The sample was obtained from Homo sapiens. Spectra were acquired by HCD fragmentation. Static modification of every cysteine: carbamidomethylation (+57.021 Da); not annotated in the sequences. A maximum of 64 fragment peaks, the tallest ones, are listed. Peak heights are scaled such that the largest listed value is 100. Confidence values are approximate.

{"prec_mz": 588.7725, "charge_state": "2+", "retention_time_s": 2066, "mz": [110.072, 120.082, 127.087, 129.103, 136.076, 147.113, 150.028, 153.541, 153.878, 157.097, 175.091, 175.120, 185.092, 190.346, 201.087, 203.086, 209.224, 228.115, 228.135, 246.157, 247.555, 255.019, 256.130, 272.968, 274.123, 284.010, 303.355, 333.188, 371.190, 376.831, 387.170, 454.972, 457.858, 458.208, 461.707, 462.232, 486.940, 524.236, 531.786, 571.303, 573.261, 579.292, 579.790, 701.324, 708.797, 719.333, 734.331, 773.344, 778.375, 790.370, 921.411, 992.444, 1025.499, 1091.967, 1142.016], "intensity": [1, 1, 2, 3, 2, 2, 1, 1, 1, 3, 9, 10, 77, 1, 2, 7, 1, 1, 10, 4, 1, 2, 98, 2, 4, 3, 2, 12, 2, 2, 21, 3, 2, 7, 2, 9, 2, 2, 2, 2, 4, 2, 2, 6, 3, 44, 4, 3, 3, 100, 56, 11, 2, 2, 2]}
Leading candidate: [+42.0106]-AAAMAEQESAR 0.99
Formula: C46H77N15O19S
Precursor mass error: +5.4 ppm
Explained intensity: 88%
Backbone bonds with an ion: 8 of 10
Protein's organism: Homo sapiens
Annotated peaks:
y7	790.370
b3	256.130
b2	185.092
y8	921.411
y6	719.333
b4	387.170
y3	333.188
y9	992.444
a3	228.135
y1	175.120
y4	462.232
AM-CO internal	175.091
AM internal	203.086
b5	458.208
y6-H2O	701.324
y2	246.157
y5-NH3	573.261
AAM internal	274.123
y7-NH3	773.344
a2	157.097
AE internal	201.087